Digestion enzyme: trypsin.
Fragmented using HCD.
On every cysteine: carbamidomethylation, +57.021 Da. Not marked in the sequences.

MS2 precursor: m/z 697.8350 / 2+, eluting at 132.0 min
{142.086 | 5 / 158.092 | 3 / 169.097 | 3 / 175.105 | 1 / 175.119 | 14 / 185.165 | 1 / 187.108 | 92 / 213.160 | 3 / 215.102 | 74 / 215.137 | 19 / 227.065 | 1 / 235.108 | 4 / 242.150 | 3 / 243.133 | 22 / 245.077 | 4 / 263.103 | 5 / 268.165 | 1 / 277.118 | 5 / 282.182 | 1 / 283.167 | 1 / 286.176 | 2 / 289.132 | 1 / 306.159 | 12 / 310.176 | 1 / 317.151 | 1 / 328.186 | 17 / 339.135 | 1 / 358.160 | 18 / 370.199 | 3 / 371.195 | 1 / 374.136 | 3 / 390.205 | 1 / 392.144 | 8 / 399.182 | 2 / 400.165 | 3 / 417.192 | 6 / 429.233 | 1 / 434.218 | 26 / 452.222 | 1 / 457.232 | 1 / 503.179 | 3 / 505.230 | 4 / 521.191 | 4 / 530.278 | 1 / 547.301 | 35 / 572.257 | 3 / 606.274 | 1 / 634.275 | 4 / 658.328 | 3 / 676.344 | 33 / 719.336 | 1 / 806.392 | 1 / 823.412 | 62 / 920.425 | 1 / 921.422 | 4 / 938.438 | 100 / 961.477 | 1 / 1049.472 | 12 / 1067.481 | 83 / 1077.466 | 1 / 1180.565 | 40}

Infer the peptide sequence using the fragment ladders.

The precursor, m/z 697.8350 with charge state 2+, has neutral mass 1393.655 Da.

Reading from the C-terminal end, the y series starts at water plus a proton (19.018):
y1 175.119: +156.101 = R
y2 306.159: +131.040 = M
y3 434.218: +128.059 = Q
y4 547.301: +113.083 = L/I
y5 676.344: +129.043 = E
y6 823.412: +147.068 = F
y7 938.438: +115.026 = D
y8 1067.481: +129.043 = E
y9 1180.565: +113.084 = L/I
Subtracting the last y ion from MH+: 214.10 = tentatively D + V, order unknown

Reading from the N-terminal end, the b series starts at a proton (1.007):
b2 215.102: +214.095 = tentatively D + V, order unknown
b3 328.186: +113.084 = L/I
b4 457.232: +129.046 = E
b5 572.257: +115.025 = D

Result: (214.095 Da)LEDFELQMR, incomplete where a mass is shown. Read L as L or I.

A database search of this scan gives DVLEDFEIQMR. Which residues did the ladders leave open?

214.095: DV, 214.095 by calculation
Its calculated mass is 1393.655 Da, and the precursor gives 1393.655.

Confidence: 0.99
Annotated peaks: 158.092: y1-NH3; 175.119: y1; 185.165: int VL-CO; 187.108: a2; 213.160: int VL; 215.102: b2; 215.137: int LE-CO; 227.065: int ED-H2O; 235.108: int DF-CO; 242.150: int IQ; 243.133: int LE; 245.077: int ED; 263.103: int DF; 277.118: int FE; 289.132: y2-NH3; 306.159: y2; 310.176: b3-H2O; 328.186: b3; 358.160: int LED; 371.195: int EIQ; 374.136: int EDF-H2O; 390.205: int FEI; 392.144: int EDF; 417.192: y3-NH3; 429.233: a4; 434.218: y3; 457.232: b4; 505.230: int LEDF; 521.191: int EDFE; 530.278: y4-NH3; 547.301: y4; 572.257: b5; 658.328: y5-H2O; 676.344: y5; 806.392: y6-NH3; 823.412: y6; 920.425: y7-H2O; 938.438: y7; 1049.472: y8-H2O; 1067.481: y8; 1180.565: y9